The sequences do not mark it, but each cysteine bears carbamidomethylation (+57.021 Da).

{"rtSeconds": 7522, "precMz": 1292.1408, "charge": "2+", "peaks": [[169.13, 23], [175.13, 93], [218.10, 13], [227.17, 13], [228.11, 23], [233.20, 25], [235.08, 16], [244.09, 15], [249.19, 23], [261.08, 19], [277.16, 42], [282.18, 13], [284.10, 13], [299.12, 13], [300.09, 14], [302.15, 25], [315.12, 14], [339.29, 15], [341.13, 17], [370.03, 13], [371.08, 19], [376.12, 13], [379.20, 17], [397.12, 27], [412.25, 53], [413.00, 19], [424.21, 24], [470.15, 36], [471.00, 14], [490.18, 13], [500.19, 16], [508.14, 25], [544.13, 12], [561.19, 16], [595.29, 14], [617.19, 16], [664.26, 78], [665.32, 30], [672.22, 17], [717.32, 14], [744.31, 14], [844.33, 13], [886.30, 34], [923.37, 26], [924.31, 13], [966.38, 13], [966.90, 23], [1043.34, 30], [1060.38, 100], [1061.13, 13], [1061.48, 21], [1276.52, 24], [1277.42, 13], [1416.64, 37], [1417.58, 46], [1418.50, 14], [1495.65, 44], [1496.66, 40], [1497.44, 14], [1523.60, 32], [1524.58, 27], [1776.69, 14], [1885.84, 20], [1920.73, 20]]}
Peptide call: YLFIDRDGTLISEPPSDFQVDR
Confidence in the match: 0.90
Modifications: none; Calculated mass: 2582.2653 Da; Intensity explained: 39%; Bonds covered: 8 of 21; Species: Escherichia coli; Measured neutral mass: 2582.267 Da
Marked peaks: 175.13 = y1, 664.26 = y5, 1060.38 = y9, 1276.52 = y11, 966.38 = y17++, 277.16 = b2, 424.21 = b3, 923.37 = b7, 1523.60 = b13, 371.08 = y3-H2O, 500.19 = y4-NH3, 1043.34 = y9-NH3, 249.19 = a2, 665.32 = y5 13C, 924.31 = b7 13C, 1277.42 = y11 13C, 1524.58 = b13 13C

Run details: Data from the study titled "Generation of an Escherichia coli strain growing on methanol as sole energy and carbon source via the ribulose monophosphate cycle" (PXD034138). Species of origin: Escherichia coli. Sample details: material: cells. The digesting enzyme was trypsin. Which instrument? Orbitrap Fusion Lumos. MS2 resolution: low (0.5 m/z tolerance).